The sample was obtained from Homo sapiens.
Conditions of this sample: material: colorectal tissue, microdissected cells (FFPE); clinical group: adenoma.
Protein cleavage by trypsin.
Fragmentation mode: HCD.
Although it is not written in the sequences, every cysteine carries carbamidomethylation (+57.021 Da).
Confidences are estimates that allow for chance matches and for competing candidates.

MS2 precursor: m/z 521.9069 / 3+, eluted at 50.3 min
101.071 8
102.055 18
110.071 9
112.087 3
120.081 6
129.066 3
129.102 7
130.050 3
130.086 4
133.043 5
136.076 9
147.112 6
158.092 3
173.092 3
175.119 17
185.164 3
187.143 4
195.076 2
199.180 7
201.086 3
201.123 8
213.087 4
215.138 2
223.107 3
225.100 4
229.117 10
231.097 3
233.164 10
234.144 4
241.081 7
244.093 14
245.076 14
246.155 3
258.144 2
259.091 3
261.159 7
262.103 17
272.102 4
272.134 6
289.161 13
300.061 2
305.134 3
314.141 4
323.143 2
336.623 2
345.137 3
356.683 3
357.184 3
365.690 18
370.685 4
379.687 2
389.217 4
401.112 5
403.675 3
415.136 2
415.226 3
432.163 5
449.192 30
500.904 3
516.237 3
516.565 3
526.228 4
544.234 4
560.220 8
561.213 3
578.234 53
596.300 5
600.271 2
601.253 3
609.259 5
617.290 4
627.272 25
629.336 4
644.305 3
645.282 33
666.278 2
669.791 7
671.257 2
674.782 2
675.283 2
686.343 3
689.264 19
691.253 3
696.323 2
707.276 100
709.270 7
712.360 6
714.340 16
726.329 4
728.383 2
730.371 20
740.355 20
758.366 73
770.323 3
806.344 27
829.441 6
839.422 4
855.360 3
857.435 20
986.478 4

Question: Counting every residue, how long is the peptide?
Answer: Length: 12 residues.

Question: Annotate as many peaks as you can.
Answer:
102.055,a(1)
112.087,Imm-R-NH3
133.043,Imm-C(cam)
158.092,y(1)-NH3
175.119,y(1)
187.143,internal TL-CO
201.123,internal VE-CO
215.138,internal TL
225.100,y(3)^2+
229.117,internal VE
231.097,a(2)
241.081,b(2)-H2O
259.091,b(2)
272.134,y(2)-NH3
289.161,y(2)
314.141,b(5)-H2O^2+
323.143,b(5)^2+
345.137,y(5)-H2O^2+
370.685,b(6)-H2O^2+
379.687,b(6)^2+
403.675,y(6)^2+
432.163,y(3)-NH3
449.192,y(3)
516.237,a(4)
526.228,b(4)-H2O
544.234,b(4)
560.220,y(4)-H2O
561.213,y(4)-NH3
578.234,y(4)
617.290,a(5)
627.272,b(5)-H2O
644.305,y(10)-H2O^2+
645.282,b(5)
689.264,y(5)-H2O
707.276,y(5)
730.371,a(6)
740.355,b(6)-H2O
758.366,b(6)
806.344,y(6)
829.441,a(7)
839.422,b(7)-H2O
857.435,b(7)
986.478,b(8)

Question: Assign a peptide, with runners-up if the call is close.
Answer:
- EERETLVEECNR [firm]

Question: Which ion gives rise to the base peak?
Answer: m/z 707.276 corresponds to y(5), i.e. the last 5 residues (EECNR), charge 1+.

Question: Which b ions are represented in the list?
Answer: b2, b4, b5, b6, b7 and b8.

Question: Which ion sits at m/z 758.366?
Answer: The signal at m/z 758.366 is annotated b(6): the first 6 residues (EERETL), charge 1+.

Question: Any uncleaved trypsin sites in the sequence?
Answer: 1 missed, following R3.